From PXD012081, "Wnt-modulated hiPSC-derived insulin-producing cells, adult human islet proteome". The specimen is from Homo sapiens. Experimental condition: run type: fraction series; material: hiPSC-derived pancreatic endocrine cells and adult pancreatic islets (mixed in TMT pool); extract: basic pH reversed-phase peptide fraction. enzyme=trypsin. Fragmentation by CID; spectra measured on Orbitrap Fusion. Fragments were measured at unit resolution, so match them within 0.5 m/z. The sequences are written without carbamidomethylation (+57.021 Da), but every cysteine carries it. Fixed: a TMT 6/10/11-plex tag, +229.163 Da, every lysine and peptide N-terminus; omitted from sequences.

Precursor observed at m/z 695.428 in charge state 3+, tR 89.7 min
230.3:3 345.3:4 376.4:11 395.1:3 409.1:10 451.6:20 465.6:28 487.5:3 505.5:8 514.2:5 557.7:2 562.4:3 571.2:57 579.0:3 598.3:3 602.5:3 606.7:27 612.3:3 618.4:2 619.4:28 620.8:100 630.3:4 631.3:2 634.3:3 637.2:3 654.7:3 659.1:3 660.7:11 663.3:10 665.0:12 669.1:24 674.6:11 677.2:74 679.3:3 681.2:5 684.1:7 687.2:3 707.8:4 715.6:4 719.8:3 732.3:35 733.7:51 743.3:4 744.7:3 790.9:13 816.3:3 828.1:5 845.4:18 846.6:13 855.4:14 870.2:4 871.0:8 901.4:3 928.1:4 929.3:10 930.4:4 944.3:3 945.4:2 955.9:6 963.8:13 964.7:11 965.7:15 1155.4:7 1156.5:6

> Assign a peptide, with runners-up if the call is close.
* DKNLPNVIINEK (99%)

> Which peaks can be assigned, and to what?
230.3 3 ?
345.3 4 b_1
376.4 11 y_1
395.1 3 ?
409.1 10 b_3++
451.6 20 ?
465.6 28 b_4++
487.5 3 ?
505.5 8 y_2
514.2 5 ?
557.7 2 ?
562.4 3 ?
571.2 57 b_6++
579.0 3 ?
598.3 3 ?
602.5 3 ?
606.7 27 ?
612.3 3 ?
618.4 2 ?
619.4 28 y_3
620.8 100 b_7++
630.3 4 ?
631.3 2 ?
634.3 3 ?
637.2 3 ?
654.7 3 ?
659.1 3 ?
660.7 11 ?
663.3 10 ?
665.0 12 ?
669.1 24 ?
674.6 11 a_2
677.2 74 b_8++
679.3 3 ?
681.2 5 ?
684.1 7 ?
687.2 3 ?
707.8 4 ?
715.6 4 ?
719.8 3 ?
732.3 35 y_4
733.7 51 b_9++
743.3 4 ?
744.7 3 ?
790.9 13 b_10++
816.3 3 ?
828.1 5 ?
845.4 18 y_5
846.6 13 ?
855.4 14 b_11++
870.2 4 ?
871.0 8 ?
901.4 3 ?
928.1 4 ?
929.3 10 b_4
930.4 4 b_4 isotope
944.3 3 ?
945.4 2 ?
955.9 6 ?
963.8 13 ?
964.7 11 ?
965.7 15 ?
1155.4 7 ?
1156.5 6 ?

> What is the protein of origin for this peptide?
U3 small nucleolar RNA-associated protein 14 homolog A (UTP14A, Q9BVJ6), residues 661 to 672.

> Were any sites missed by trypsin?
1, located after K2.